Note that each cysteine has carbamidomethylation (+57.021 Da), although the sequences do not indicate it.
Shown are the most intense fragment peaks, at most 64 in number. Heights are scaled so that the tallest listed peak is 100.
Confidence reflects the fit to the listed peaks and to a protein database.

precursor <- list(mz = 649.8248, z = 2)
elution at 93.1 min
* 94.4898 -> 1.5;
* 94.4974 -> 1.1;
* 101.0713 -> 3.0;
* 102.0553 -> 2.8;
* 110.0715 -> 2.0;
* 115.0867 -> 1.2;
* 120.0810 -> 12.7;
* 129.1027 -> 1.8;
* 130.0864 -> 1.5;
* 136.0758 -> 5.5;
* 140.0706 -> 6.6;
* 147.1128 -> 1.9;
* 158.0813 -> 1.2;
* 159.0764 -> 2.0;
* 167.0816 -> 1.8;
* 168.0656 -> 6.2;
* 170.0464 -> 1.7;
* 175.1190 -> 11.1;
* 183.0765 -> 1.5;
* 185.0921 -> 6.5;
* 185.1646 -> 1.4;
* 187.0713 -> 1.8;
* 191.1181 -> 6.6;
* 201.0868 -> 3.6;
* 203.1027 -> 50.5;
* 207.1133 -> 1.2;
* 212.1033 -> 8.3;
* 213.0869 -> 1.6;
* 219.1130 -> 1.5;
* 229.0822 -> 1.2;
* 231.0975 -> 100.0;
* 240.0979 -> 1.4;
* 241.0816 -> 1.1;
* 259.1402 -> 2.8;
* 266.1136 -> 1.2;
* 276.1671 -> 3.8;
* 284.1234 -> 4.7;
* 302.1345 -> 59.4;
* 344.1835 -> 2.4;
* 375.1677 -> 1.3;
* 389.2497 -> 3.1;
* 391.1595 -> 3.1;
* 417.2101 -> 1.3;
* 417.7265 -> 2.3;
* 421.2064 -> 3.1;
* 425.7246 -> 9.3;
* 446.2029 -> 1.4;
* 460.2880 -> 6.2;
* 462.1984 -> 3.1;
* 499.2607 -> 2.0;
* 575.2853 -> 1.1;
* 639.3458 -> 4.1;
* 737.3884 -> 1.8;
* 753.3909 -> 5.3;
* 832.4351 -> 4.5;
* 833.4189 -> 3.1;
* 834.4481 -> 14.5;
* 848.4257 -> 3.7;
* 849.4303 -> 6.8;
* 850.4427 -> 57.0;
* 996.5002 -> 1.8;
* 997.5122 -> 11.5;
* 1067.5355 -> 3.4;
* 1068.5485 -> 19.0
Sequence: no peptide assigned
Observed mass: 1297.635 Da

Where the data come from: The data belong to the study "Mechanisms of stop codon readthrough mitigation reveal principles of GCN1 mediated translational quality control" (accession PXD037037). Species in the dataset: Caenorhabditis elegans and Homo sapiens. The protease used was trypsin. Fragmentation was carried out by HCD, with Q Exactive HF as the instrument.